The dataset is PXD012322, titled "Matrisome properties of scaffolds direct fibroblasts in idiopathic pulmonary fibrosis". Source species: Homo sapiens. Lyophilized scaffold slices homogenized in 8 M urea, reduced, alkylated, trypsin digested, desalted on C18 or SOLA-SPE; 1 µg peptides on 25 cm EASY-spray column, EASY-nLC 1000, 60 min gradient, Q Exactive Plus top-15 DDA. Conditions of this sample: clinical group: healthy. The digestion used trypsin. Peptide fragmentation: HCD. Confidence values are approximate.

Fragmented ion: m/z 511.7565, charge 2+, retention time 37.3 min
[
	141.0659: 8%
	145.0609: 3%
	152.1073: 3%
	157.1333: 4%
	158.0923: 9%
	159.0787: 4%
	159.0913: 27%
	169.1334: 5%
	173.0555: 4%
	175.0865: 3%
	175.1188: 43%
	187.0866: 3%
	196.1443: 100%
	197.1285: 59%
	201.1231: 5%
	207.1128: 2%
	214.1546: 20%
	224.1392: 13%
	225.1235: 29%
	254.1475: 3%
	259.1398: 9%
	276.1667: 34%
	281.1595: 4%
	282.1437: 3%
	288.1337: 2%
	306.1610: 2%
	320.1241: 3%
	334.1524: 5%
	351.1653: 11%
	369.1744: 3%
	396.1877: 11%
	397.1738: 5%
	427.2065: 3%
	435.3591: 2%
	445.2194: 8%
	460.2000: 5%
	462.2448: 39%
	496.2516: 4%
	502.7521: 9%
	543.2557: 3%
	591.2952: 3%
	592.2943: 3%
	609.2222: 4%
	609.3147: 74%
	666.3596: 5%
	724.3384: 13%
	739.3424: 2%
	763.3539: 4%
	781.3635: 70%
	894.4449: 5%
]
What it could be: {"QLGDFWTR": "very strong"}
Mods: none
Precursor mass error: +0.3 ppm
Intensity explained: 65%
From protein: Laminin subunit beta-3 (LAMB3, Q13751)
Residues: 1035-1042
Organism: Homo sapiens
Observed mass: 1021.498 Da
Residues the ladder does not order: none
Fragment matches: 175.1188 y1, 276.1667 y2, 462.2448 y3, 609.3147 y4, 724.3384 y5, 781.3635 y6, 894.4449 y7, 158.0923 y1-NH3, 259.1398 y2-NH3, 445.2194 y3-NH3, 763.3539 y6-H2O, 224.1392 b2-H2O, 225.1235 b2-NH3, 281.1595 b3-H2O, 282.1437 b3-NH3, 396.1877 b4-H2O, 397.1738 b4-NH3, 543.2557 b5-H2O, 214.1546 a2, 502.7521 p-H2O++, 145.0609 GD-CO internal, 173.0555 GD internal, 288.1337 WT internal, 306.1610 FW-CO internal, 320.1241 GDF internal, 334.1524 FW internal, 159.0913 W immonium